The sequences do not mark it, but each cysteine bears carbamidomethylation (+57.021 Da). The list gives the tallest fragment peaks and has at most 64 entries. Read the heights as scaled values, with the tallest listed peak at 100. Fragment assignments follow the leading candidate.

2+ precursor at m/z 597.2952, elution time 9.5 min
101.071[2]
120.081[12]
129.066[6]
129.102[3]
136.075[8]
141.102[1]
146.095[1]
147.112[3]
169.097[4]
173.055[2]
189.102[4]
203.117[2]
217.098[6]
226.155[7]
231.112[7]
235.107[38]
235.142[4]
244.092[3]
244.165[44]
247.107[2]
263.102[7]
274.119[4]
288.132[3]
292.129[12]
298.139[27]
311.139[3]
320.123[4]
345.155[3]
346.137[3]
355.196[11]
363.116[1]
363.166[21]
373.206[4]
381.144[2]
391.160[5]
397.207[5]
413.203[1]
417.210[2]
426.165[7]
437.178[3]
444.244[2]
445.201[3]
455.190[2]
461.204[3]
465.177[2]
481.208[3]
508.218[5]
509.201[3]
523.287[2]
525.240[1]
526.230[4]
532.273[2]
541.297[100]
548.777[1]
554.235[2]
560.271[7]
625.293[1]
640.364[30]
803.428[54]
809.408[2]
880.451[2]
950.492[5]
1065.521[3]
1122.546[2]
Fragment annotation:
ion	m/z
y1	147.11
y2	244.17
y3	373.21
y4	444.24
y5	541.30
y6	640.36
y7	803.43
y8	950.49
y9	1065.52
y10	1122.55
b2	129.07
b3	244.09
b4	391.16
y1-H2O	129.10
y2-H2O	226.16
y3-H2O	355.20
y5-H2O	523.29
a2	101.07
a4	363.17
PA-CO internal	141.10
PA internal	169.10
GD internal	173.06
DF-CO internal	235.11
DF internal	263.10
PAE internal	298.14
FY internal	311.14
GDF internal	320.12
VPAE internal	397.21
DFY internal	426.17
imm(F)	120.08
imm(Y)	136.08
Peptide: AGDFYVPAEPK
Est. probability: 0.99
Molecular formula: C56H80N12O17
Calculated mass: 1192.5764 Da
Precursor mass error: -0.5 ppm
Explained intensity: 80%
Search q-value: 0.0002
Measured neutral mass: 1192.576 Da

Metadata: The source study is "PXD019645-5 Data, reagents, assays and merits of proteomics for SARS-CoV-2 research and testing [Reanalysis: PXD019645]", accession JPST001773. enzyme=trypsin. Measurements were performed with Orbitrap Fusion Lumos as the instrument.